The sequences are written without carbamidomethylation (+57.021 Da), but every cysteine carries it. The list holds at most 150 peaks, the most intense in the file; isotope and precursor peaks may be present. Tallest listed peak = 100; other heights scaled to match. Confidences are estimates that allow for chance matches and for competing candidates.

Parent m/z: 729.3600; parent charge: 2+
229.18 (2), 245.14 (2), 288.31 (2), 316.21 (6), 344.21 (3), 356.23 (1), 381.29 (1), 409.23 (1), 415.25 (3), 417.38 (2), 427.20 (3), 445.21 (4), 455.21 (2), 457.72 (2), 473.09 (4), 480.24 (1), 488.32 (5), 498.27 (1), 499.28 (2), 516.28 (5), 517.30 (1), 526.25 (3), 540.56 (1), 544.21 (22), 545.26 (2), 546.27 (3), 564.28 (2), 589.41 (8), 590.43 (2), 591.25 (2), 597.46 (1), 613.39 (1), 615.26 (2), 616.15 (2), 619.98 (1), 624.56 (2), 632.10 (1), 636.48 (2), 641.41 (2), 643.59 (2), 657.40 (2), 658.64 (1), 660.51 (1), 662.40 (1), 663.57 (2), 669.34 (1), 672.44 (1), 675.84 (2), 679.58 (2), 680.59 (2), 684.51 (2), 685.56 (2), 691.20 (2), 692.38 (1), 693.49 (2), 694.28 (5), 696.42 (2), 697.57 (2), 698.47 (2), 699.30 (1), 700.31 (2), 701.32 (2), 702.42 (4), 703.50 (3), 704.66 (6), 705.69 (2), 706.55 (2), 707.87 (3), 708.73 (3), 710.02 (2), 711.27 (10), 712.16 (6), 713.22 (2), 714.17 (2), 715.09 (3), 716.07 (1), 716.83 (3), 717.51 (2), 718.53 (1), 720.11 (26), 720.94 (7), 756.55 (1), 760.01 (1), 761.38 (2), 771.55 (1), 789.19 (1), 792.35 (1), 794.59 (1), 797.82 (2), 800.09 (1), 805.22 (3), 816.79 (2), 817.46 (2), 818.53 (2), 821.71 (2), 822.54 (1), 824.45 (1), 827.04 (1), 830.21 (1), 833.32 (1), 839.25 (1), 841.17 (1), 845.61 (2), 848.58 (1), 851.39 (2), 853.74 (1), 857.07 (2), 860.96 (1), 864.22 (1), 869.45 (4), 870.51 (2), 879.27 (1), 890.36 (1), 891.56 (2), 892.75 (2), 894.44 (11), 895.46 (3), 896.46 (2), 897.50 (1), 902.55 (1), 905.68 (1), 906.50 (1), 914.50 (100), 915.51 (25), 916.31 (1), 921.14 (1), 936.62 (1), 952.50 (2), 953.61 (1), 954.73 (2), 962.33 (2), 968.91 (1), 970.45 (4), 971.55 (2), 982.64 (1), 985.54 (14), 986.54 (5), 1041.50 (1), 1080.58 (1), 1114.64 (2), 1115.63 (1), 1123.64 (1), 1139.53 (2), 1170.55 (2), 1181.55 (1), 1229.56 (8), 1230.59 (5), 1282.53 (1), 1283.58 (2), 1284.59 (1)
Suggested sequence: VEDEAPDLTAEIR (0.99)
Share of listed intensity explained: 54%
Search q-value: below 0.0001
What each peak is: 914.50 y8, 720.11 parent-H2O²⁺, 915.51 y8 iso1, 544.21 b5, 985.54 y9, 1229.56 y11, 589.41 y5, 316.21 a3, 986.54 y9 iso1, 488.32 y4, 516.28 a5, 1230.59 y11 iso1, 869.45 b8, 702.42 y6, 445.21 a4, 970.45 b9, 473.09 b4, 526.25 b5-H2O, 344.21 b3, 1114.64 y10, 1283.58 b12, 545.26 b5 iso1, 971.55 b9 iso1, 817.46 y7, 417.38 y3, 457.72 y8²⁺, 590.43 y5 iso1, 870.51 b8 iso1, 1284.59 b12 iso1, 1115.63 y10 iso1

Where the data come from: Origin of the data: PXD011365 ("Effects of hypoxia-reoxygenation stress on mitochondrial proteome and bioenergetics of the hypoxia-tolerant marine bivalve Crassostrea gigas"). The sample material stems from Magallana gigas. Sample conditions: material: gill mitochondria; extract: phosphoprotein-enriched mitochondrial proteins. The enzyme used for digestion was trypsin. Fragment masses are of low resolution, good to about 0.5 m/z.